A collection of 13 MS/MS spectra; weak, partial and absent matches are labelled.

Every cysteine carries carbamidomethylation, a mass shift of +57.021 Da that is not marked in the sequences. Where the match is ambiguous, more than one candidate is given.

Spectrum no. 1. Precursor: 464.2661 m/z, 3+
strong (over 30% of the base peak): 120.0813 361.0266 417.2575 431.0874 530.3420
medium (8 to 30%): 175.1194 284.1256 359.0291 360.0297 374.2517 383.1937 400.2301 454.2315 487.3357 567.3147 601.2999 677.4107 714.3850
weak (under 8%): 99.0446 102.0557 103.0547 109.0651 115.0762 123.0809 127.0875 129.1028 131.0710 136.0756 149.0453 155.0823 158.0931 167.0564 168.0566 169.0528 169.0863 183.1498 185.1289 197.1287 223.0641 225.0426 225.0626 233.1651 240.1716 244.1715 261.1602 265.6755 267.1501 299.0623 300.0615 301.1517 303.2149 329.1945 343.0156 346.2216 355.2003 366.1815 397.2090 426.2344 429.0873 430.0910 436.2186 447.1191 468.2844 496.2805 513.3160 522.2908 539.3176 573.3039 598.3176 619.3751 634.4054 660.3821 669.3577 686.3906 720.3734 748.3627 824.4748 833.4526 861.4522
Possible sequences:
1. LPGEVAFFIAK(carb)R, highly likely
Marked peaks:
| m/z | ion |
|---|---|
| 102.0557 | Imm-E |
| 120.0813 | Imm-F |
| 127.0875 | PG-CO internal |
| 155.0823 | PG internal |
| 158.0931 | y1-NH3 |
| 175.1194 | y1 |
| 183.1498 | a2 |
| 185.1289 | IA internal |
| 233.1651 | FI-CO internal |
| 240.1716 | a3 |
| 261.1602 | FI internal |
| 265.6755 | y4^2 |
| 284.1256 | PGE internal |
| 329.1945 | y2-NH3 |
| 346.2216 | y2 |
| 366.1815 | AFF internal |
| 383.1937 | PGEV internal |
| 397.2090 | b4 |
| 400.2301 | y3-NH3 |
| 417.2575 | y3 |
| 454.2315 | PGEVA internal |
| 468.2844 | a5 |
| 496.2805 | b5 |
| 513.3160 | y4-NH3 |
| 530.3420 | y4 |
| 539.3176 | a6 |
| 567.3147 | b6 |
| 601.2999 | PGEVAF internal |
| 660.3821 | y5-NH3 |
| 677.4107 | y5 |
| 686.3906 | a7 |
| 714.3850 | b7 |
| 824.4748 | y6 |
| 833.4526 | a8 |
| 861.4522 | b8 |

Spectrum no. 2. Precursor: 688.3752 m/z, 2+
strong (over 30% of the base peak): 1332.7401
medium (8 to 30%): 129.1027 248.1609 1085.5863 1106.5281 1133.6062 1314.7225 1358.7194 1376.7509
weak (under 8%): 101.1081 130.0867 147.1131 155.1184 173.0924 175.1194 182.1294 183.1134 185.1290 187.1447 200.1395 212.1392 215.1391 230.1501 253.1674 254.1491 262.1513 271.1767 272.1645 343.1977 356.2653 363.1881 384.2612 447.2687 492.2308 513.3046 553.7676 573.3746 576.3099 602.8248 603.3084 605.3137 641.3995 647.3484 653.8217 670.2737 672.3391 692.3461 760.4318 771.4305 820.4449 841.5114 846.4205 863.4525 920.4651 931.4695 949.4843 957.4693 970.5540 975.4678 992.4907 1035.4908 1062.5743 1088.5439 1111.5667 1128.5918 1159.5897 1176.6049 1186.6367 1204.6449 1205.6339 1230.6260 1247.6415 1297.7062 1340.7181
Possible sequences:
1. KAALEK(carb)SLEDTK, highly likely
Marked peaks:
| m/z | ion |
|---|---|
| 101.1081 | a1 |
| 129.1027 | y1-H2O |
| 130.0867 | y1-NH3 |
| 147.1131 | y1 |
| 182.1294 | b2-H2O |
| 183.1134 | b2-NH3 |
| 200.1395 | b2 |
| 230.1501 | y2-H2O |
| 248.1609 | y2 |
| 253.1674 | b3-H2O |
| 254.1491 | b3-NH3 |
| 271.1767 | b3 |
| 356.2653 | a4 |
| 363.1881 | y3 |
| 384.2612 | b4 |
| 492.2308 | y4 |
| 513.3046 | b5 |
| 605.3137 | y5 |
| 692.3461 | y6 |
| 771.4305 | b7 |
| 846.4205 | y7-NH3 |
| 863.4525 | y7 |
| 975.4678 | y8-NH3 |
| 992.4907 | y8 |
| 1088.5439 | y9-NH3 |
| 1111.5667 | b10-NH3 |
| 1128.5918 | b10 |
| 1159.5897 | y10-NH3 |
| 1176.6049 | y10 |
| 1230.6260 | y11-NH3 |
| 1247.6415 | y11 |

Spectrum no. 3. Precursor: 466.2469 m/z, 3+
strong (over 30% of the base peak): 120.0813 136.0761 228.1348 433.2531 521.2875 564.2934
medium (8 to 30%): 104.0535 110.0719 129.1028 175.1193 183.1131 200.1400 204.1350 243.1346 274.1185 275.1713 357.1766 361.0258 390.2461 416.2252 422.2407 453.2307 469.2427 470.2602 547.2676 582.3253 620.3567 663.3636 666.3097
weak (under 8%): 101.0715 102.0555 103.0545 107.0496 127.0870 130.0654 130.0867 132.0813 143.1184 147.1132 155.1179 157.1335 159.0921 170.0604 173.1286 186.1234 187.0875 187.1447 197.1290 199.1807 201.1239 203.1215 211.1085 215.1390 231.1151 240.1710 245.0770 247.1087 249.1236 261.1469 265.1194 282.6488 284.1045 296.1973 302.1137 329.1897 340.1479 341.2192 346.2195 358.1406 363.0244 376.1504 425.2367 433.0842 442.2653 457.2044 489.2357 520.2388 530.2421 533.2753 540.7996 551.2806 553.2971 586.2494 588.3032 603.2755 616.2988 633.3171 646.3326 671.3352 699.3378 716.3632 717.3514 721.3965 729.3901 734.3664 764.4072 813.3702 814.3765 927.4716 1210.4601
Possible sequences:
1. LNLEYTVMSK(carb)R, highly likely
Marked peaks:
| m/z | ion |
|---|---|
| 102.0555 | Imm-E |
| 104.0535 | Imm-M |
| 136.0761 | Imm-Y |
| 173.1286 | TV-CO internal |
| 175.1193 | y1 |
| 183.1131 | TV-H2O internal |
| 200.1400 | a2 |
| 201.1239 | TV internal |
| 203.1215 | VM-CO internal |
| 211.1085 | b2-NH3 |
| 215.1390 | LE-CO internal |
| 228.1348 | b2 |
| 231.1151 | VM internal |
| 243.1346 | LE internal |
| 247.1087 | YT-H2O internal |
| 265.1194 | YT internal |
| 282.6488 | y4^2 |
| 329.1897 | y2-NH3 |
| 341.2192 | b3 |
| 346.2195 | y2 |
| 357.1766 | NLE internal |
| 416.2252 | y3-NH3 |
| 433.2531 | y3 |
| 442.2653 | a4 |
| 453.2307 | b4-NH3 |
| 470.2602 | b4 |
| 520.2388 | y8-NH3^2 |
| 547.2676 | y4-NH3 |
| 564.2934 | y4 |
| 616.2988 | b5-NH3 |
| 633.3171 | b5 |
| 646.3326 | y5-NH3 |
| 663.3636 | y5 |
| 716.3632 | b6-H2O |
| 717.3514 | b6-NH3 |
| 734.3664 | b6 |
| 764.4072 | y6 |
| 927.4716 | y7 |

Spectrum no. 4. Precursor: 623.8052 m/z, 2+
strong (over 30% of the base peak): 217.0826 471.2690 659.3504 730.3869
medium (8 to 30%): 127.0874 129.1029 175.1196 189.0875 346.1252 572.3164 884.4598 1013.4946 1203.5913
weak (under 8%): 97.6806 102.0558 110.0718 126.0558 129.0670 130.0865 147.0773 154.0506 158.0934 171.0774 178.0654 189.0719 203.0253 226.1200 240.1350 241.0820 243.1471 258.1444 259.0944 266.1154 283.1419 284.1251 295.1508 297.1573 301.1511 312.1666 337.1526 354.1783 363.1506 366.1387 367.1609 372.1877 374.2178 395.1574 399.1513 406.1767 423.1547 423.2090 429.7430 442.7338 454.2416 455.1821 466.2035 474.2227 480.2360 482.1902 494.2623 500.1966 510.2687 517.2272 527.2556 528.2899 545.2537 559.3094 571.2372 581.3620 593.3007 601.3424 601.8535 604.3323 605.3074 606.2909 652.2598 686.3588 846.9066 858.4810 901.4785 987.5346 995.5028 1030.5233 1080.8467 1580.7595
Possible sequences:
1. SEEK(carb)ASTPAQR, highly likely
Marked peaks:
| m/z | ion |
|---|---|
| 102.0558 | Imm-E |
| 158.0934 | y1-NH3 |
| 175.1196 | y1 |
| 189.0875 | a2 |
| 217.0826 | b2 |
| 241.0820 | EE-H2O internal |
| 243.1471 | K(carb)A internal |
| 259.0944 | EE internal |
| 283.1419 | EK(carb)-H2O internal |
| 297.1573 | PAQ internal |
| 301.1511 | EK(carb) internal |
| 346.1252 | b3 |
| 354.1783 | EK(carb)A-H2O internal |
| 372.1877 | EK(carb)A internal |
| 374.2178 | y3 |
| 442.7338 | y8-NH3^2 |
| 454.2416 | y4-NH3 |
| 471.2690 | y4 |
| 500.1966 | b4-NH3 |
| 517.2272 | b4 |
| 571.2372 | b5-NH3 |
| 572.3164 | y5 |
| 659.3504 | y6 |
| 730.3869 | y7 |
| 884.4598 | y8-NH3 |
| 1030.5233 | y9 |

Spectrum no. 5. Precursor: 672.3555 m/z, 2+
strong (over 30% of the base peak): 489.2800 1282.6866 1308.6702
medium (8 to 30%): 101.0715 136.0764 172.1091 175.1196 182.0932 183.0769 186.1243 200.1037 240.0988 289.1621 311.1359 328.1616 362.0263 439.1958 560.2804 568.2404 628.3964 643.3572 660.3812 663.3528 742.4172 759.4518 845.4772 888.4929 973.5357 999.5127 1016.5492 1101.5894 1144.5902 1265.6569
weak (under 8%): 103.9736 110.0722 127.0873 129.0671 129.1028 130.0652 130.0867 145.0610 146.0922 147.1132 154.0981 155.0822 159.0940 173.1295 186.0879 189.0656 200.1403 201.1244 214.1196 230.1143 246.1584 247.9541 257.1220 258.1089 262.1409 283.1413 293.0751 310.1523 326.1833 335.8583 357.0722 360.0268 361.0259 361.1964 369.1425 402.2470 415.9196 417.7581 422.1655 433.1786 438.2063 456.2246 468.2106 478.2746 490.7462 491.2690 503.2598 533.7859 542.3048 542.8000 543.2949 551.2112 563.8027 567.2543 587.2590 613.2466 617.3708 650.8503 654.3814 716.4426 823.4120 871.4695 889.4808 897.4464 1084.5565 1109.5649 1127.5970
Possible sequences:
1. QAQQEVK(carb)SLNR, highly likely
Marked peaks:
| m/z | ion |
|---|---|
| 101.0715 | a1 |
| 172.1091 | a2 |
| 173.1295 | SL-CO internal |
| 175.1196 | y1 |
| 182.0932 | b2-H2O |
| 183.0769 | b2-NH3 |
| 200.1037 | b2 |
| 201.1244 | SL internal |
| 230.1143 | QE-CO internal |
| 240.0988 | QE-H2O internal |
| 258.1089 | QE internal |
| 289.1621 | y2 |
| 310.1523 | b3-H2O |
| 311.1359 | b3-NH3 |
| 328.1616 | b3 |
| 402.2470 | y3 |
| 438.2063 | b4-H2O |
| 439.1958 | b4-NH3 |
| 456.2246 | b4 |
| 489.2800 | y4 |
| 563.8027 | y9-H2O^2 |
| 567.2543 | b5-H2O |
| 568.2404 | b5-NH3 |
| 643.3572 | y5-NH3 |
| 660.3812 | y5 |
| 663.3528 | precursor-H2O^2 |
| 742.4172 | y6-NH3 |
| 759.4518 | y6 |
| 871.4695 | y7-NH3 |
| 888.4929 | y7 |
| 1016.5492 | y8 |
| 1127.5970 | y9-NH3 |

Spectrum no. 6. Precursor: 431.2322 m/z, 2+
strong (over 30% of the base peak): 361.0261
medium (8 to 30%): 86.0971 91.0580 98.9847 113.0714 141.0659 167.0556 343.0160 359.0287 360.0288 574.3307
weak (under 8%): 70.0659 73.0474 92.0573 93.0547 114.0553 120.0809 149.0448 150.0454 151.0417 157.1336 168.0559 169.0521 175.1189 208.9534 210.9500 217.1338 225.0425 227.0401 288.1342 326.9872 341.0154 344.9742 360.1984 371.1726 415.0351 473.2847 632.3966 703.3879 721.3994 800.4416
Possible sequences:
1. (carb)-PFTLGQR, highly likely
Marked peaks:
| m/z | ion |
|---|---|
| 70.0659 | Imm-P |
| 86.0971 | Imm-L/I |
| 113.0714 | a1 |
| 120.0809 | Imm-F |
| 141.0659 | b1 |
| 175.1189 | y1 |
| 288.1342 | b2 |
| 360.1984 | y3 |
| 371.1726 | b3-H2O |
| 473.2847 | y4 |
| 574.3307 | y5 |
| 703.3879 | y6-H2O |
| 721.3994 | y6 |

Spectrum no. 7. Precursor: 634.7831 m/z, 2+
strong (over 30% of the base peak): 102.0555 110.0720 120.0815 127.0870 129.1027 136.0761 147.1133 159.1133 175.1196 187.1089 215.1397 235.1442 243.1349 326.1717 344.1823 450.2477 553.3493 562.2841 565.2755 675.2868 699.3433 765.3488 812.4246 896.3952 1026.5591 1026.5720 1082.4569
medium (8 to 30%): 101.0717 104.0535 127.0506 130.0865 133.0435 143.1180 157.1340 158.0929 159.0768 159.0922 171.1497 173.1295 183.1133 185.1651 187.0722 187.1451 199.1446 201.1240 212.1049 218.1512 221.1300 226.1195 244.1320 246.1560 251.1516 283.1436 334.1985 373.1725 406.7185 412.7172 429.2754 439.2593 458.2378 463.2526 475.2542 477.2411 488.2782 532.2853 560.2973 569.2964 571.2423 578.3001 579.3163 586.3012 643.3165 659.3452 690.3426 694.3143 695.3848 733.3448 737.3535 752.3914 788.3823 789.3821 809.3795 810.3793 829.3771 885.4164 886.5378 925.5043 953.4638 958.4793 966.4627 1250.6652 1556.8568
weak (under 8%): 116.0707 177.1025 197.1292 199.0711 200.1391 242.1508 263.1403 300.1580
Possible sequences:
1. SVGEMAEN(deam)QFR, almost certain
Marked peaks:
| m/z | ion |
|---|---|
| 101.0717 | Imm-Q |
| 102.0555 | Imm-E |
| 104.0535 | Imm-M |
| 120.0815 | Imm-F |
| 158.0929 | y1-NH3 |
| 159.1133 | a2 |
| 175.1196 | y1 |
| 187.1089 | b2 |
| 226.1195 | b3-H2O |
| 244.1320 | b3 |
| 373.1725 | b4 |
| 450.2477 | y3 |
| 565.2755 | y4 |
| 694.3143 | y5 |
| 765.3488 | y6 |
| 896.3952 | y7 |
| 1082.4569 | y9 |

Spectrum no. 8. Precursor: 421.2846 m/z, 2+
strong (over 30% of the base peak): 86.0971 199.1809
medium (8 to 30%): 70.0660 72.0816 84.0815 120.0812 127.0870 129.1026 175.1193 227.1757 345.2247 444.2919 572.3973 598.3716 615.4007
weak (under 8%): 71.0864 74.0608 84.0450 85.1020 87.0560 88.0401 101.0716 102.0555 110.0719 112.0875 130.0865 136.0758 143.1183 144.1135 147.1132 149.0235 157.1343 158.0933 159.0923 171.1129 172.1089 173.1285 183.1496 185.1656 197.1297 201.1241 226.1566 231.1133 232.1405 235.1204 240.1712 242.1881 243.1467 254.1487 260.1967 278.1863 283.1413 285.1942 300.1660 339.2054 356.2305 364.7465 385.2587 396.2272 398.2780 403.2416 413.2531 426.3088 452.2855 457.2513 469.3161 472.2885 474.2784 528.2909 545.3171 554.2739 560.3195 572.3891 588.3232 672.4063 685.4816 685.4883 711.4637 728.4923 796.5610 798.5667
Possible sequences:
1. LLK(carb)VLGR, highly likely
Marked peaks:
| m/z | ion |
|---|---|
| 72.0816 | Imm-V |
| 86.0971 | Imm-L/I |
| 112.0875 | Imm-R-NH3 |
| 143.1183 | LG-CO internal |
| 158.0933 | y1-NH3 |
| 171.1129 | LG internal |
| 175.1193 | y1 |
| 199.1809 | a2 |
| 227.1757 | b2 |
| 232.1405 | y2 |
| 240.1712 | b4-H2O^2 |
| 285.1942 | LK(carb) internal |
| 345.2247 | y3 |
| 356.2305 | y6-NH3^2 |
| 364.7465 | y6^2 |
| 398.2780 | b3 |
| 444.2919 | y4 |
| 598.3716 | y5-NH3 |
| 615.4007 | y5 |

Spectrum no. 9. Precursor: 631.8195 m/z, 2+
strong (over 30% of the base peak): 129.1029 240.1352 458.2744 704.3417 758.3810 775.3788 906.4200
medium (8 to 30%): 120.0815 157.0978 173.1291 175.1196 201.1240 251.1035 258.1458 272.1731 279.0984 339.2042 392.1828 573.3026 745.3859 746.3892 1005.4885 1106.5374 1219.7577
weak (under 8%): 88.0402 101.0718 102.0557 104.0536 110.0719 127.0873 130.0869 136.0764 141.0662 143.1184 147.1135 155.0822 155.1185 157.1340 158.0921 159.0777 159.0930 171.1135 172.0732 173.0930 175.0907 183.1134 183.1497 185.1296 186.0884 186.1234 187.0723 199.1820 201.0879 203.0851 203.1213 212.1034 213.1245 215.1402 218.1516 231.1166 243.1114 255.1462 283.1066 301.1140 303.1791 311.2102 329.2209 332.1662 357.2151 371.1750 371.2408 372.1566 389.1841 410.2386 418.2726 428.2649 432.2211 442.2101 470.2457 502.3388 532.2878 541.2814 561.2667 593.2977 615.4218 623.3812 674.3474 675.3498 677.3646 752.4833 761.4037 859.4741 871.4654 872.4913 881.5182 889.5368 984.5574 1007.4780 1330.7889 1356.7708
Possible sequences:
1. GVTVMAMDSVPR, highly likely
Marked peaks:
| m/z | ion |
|---|---|
| 88.0402 | Imm-D |
| 104.0536 | Imm-M |
| 129.1029 | a2 |
| 157.0978 | b2 |
| 158.0921 | y1-NH3 |
| 173.1291 | VT-CO internal |
| 175.0907 | MA-CO internal |
| 175.1196 | y1 |
| 183.1134 | VT-H2O internal |
| 201.1240 | VT internal |
| 203.0851 | MA internal |
| 203.1213 | VM-CO internal |
| 231.1166 | VM internal |
| 240.1352 | b3-H2O |
| 255.1462 | y2-NH3 |
| 258.1458 | b3 |
| 272.1731 | y2 |
| 329.2209 | a4 |
| 332.1662 | TVM internal |
| 339.2042 | b4-H2O |
| 357.2151 | b4 |
| 371.2408 | y3 |
| 458.2744 | y4 |
| 470.2457 | b5-H2O |
| 541.2814 | b6-H2O |
| 573.3026 | y5 |
| 704.3417 | y6 |
| 775.3788 | y7 |
| 906.4200 | y8 |
| 1005.4885 | y9 |
| 1106.5374 | y10 |

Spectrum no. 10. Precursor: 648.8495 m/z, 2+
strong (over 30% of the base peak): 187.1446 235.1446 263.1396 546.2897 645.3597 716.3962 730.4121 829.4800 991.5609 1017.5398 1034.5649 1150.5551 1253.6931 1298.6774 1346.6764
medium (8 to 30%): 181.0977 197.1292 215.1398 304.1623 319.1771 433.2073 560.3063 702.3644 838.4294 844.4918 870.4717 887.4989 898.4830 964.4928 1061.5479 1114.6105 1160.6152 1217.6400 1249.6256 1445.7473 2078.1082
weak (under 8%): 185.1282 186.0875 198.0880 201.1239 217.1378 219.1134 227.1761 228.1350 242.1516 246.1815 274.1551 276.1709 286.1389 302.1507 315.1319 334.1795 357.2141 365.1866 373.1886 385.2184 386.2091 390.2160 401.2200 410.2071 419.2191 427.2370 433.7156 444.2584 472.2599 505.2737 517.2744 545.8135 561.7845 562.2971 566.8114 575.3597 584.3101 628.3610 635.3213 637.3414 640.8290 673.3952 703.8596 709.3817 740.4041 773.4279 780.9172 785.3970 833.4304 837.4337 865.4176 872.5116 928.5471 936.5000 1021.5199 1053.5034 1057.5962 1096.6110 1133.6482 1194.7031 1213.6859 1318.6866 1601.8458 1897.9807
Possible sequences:
1. YVFK(carb)AVLEER, highly likely
Marked peaks:
| m/z | ion |
|---|---|
| 235.1446 | a2 |
| 263.1396 | b2 |
| 304.1623 | y2 |
| 390.2160 | FK(carb)A internal |
| 410.2071 | b3 |
| 433.2073 | y3 |
| 444.2584 | y7^2 |
| 546.2897 | y4 |
| 635.3213 | b5-NH3 |
| 645.3597 | y5 |
| 716.3962 | y6 |
| 870.4717 | y7-NH3 |
| 887.4989 | y7 |
| 1017.5398 | y8-NH3 |
| 1034.5649 | y8 |
| 1133.6482 | y9 |

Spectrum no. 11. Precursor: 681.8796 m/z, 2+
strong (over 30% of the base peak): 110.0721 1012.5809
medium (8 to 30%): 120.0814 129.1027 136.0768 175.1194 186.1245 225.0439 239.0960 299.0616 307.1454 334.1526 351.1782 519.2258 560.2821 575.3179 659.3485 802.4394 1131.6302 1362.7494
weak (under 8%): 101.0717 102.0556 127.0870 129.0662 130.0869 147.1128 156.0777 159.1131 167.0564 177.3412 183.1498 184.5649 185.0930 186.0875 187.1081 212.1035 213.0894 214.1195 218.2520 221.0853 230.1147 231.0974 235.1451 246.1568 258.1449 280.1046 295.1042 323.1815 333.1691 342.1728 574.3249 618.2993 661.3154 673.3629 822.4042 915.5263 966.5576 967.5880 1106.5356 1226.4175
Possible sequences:
1. VNHPIS(fo)IAGATVR, more likely than not
2. VNHPISIAGAT(fo)VR, less likely
Localization is not certain.
Marked peaks for the first candidate:
| m/z | ion |
|---|---|
| 101.0717 | AG-CO internal |
| 110.0721 | Imm-H |
| 129.0662 | AG internal |
| 175.1194 | y1 |
| 186.1245 | a2 |
| 212.1035 | GAT-H2O internal |
| 214.1195 | b2 |
| 230.1147 | GAT internal |
| 323.1815 | a3 |
| 333.1691 | b3-H2O |
| 334.1526 | b3-NH3 |
| 351.1782 | b3 |
| 574.3249 | y6 |
| 575.3179 | y11^2 |
| 673.3629 | precursor-NH3^2 |
| 802.4394 | y8 |
| 915.5263 | y9 |
| 1012.5809 | y10 |
| 1131.6302 | y11-H2O |
| 1362.7494 | precursor |

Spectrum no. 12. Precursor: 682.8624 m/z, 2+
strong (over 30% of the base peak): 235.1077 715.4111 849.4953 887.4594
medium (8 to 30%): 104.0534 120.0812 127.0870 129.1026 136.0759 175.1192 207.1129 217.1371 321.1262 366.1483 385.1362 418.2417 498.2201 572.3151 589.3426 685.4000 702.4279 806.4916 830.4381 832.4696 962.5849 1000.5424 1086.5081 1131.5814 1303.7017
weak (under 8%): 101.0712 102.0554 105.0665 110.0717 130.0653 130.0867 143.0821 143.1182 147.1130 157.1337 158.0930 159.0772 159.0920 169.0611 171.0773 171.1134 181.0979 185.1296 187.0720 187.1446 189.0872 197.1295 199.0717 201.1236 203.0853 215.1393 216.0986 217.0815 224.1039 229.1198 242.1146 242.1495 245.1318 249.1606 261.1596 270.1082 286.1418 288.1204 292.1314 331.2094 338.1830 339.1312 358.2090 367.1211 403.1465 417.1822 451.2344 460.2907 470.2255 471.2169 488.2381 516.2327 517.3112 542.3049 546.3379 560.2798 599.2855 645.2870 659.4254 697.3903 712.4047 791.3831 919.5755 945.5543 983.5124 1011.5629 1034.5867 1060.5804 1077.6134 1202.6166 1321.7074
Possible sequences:
1. EGTDLFLK(carb)SGVR, highly likely
Marked peaks:
| m/z | ion |
|---|---|
| 102.0554 | a1 |
| 120.0812 | Imm-F |
| 158.0930 | y1-NH3 |
| 159.0772 | a2 |
| 169.0611 | b2-H2O |
| 175.1192 | y1 |
| 187.0720 | b2 |
| 270.1082 | b3-H2O |
| 288.1204 | b3 |
| 331.2094 | y3 |
| 385.1362 | b4-H2O |
| 403.1465 | b4 |
| 418.2417 | y4 |
| 488.2381 | a5 |
| 498.2201 | b5-H2O |
| 516.2327 | b5 |
| 572.3151 | y5-NH3 |
| 589.3426 | y5 |
| 645.2870 | b6-H2O |
| 685.4000 | y6-NH3 |
| 702.4279 | y6 |
| 832.4696 | y7-NH3 |
| 849.4953 | y7 |
| 945.5543 | y8-NH3 |
| 962.5849 | y8 |
| 1060.5804 | y9-NH3 |
| 1077.6134 | y9 |

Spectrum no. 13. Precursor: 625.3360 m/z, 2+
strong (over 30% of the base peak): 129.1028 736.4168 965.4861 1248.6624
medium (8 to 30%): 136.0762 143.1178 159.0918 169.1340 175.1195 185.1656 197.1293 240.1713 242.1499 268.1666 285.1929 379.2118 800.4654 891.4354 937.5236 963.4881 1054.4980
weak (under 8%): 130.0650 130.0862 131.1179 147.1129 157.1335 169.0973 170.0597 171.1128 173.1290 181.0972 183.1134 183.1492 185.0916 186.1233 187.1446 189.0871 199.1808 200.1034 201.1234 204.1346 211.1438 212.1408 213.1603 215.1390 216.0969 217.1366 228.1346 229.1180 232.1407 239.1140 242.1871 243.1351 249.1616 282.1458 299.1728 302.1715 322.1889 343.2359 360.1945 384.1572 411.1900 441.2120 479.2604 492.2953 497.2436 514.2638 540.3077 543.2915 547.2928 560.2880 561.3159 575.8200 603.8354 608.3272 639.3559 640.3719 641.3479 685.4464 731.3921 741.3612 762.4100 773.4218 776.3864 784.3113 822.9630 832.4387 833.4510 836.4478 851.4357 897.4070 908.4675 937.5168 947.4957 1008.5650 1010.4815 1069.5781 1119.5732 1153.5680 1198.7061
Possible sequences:
1. LK(carb)GGDPFIFGR, about even
2. (carb)-LKGGDPFIFGR, less likely
Localization is not certain.
Marked peaks for the first candidate:
| m/z | ion |
|---|---|
| 175.1195 | y1 |
| 232.1407 | y2 |
| 268.1666 | b2-NH3 |
| 285.1929 | b2 |
| 360.1945 | y6-NH3^2 |
| 379.2118 | y3 |
| 492.2953 | y4 |
| 497.2436 | b5-NH3 |
| 514.2638 | b5 |
| 560.2880 | y10-NH3^2 |
| 639.3559 | y5 |
| 736.4168 | y6 |
| 741.3612 | b7-NH3 |
| 851.4357 | y7 |
| 891.4354 | y8-NH3 |
| 908.4675 | y8 |
| 965.4861 | y9 |
| 1119.5732 | y10-NH3 |

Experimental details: The sample comes from Enterobacter cloacae. The digesting enzyme was trypsin. The mass spectrometer was Q Exactive Plus. The peak lists were processed by MaxQuant, which moves fragments of known charge to their 1+ m/z.